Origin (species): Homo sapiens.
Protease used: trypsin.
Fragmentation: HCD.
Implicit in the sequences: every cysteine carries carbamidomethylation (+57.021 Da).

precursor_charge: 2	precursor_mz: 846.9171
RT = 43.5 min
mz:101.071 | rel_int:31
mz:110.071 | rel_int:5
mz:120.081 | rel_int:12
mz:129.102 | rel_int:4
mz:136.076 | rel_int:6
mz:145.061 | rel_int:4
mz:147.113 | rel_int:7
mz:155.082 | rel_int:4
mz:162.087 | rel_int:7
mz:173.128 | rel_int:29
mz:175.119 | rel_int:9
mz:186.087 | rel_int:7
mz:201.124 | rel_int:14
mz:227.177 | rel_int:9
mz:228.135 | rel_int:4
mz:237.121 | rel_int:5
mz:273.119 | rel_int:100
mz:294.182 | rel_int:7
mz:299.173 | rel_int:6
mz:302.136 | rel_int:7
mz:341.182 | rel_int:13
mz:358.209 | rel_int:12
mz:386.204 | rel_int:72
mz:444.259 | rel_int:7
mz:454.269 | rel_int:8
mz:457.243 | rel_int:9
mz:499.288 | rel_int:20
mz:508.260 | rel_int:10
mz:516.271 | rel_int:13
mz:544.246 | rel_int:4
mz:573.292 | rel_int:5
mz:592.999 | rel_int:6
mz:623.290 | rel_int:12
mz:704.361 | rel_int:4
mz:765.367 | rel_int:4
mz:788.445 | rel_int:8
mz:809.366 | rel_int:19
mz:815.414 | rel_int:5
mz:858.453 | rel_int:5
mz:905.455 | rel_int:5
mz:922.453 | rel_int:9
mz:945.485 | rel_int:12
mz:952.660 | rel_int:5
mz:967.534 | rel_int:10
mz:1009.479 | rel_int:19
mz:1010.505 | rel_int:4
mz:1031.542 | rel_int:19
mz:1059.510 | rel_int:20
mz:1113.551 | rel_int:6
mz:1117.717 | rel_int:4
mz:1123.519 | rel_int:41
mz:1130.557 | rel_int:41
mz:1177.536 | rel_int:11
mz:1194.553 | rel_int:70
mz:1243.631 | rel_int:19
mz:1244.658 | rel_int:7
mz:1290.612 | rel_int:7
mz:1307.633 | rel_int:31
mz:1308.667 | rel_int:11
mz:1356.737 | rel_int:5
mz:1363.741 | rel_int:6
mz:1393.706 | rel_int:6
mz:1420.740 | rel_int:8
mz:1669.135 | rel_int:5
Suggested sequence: SGQLIANSIWDSVM(ox)R
Certainty: 0.90
Modified residues: oxidation on M14
Mass error: -6.2 ppm
Protein's organism: Homo sapiens
Neutral mass: 1691.820 Da
Residues whose order the peaks leave open: S1-G2, S12-M14
Fragment matches:
273.119: b3
386.204: b4
1194.553: y10
1123.519: y9
1130.557: y10-CH4SO
1307.633: y11
101.071: Q immonium
173.128: internal SI-CO
499.288: b5
809.366: y6
1009.479: y8
201.124: internal SI
623.290: y5
358.209: a4
945.485: y8-CH4SO
1177.536: y10-NH3
508.260: y4
922.453: y7
227.177: internal LI
175.119: y1
1420.740: y12
1290.612: y11-NH3
186.087: internal GQ
302.136: internal DSV
444.259: y4-CH4SO
299.173: internal GQL
1356.737: y12-CH4SO
858.453: y7-CH4SO
145.061: b2